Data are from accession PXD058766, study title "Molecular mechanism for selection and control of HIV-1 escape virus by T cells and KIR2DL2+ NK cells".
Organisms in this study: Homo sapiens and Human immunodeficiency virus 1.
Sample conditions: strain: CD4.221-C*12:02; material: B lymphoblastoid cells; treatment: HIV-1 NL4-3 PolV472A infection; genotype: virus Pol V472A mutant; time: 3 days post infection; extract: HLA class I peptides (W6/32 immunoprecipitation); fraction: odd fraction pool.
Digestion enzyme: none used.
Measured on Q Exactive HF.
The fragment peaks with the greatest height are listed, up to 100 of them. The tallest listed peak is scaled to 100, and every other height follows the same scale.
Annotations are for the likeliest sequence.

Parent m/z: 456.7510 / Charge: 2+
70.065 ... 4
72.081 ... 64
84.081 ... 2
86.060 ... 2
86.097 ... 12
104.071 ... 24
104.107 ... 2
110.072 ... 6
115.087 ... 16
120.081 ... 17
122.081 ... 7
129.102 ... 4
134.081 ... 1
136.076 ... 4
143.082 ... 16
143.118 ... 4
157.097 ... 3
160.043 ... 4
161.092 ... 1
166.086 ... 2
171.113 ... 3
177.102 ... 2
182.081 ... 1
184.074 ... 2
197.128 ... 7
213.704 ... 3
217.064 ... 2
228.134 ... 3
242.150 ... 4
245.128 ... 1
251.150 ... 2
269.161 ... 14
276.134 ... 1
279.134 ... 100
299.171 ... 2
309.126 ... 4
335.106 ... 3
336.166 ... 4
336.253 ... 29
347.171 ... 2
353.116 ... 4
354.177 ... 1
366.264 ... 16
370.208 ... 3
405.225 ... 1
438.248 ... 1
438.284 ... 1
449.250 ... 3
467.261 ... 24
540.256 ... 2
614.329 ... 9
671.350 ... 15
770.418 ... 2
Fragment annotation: 72.081 is imm V; 467.261 is y4; 120.081 is imm F; 143.082 is b2; 115.087 is a2; 671.350 is y6; 269.161 is y2; 86.097 is imm L/I; 614.329 is y5; 110.072 is imm H; 336.166 is internal-PTH; 70.065 is imm P; 129.102 is internal-VG-CO; 242.150 is b3; 143.118 is internal-AV-CO; 157.097 is internal-VG; 449.250 is y4-H2O; 171.113 is internal-AV; 228.134 is internal-AVG; 370.208 is y3; 770.418 is y7; 299.171 is b4; 251.150 is y2-H2O; 245.128 is internal-FP
Matches:
#1 AAVGFPTHL [near certain, 99%]
Mods: none | Matched intensity: 50% | Bond coverage: 6 of 8 | Organism: Homo sapiens | Measured neutral mass: 911.487 Da | Order not shown by the fragments: H8-L9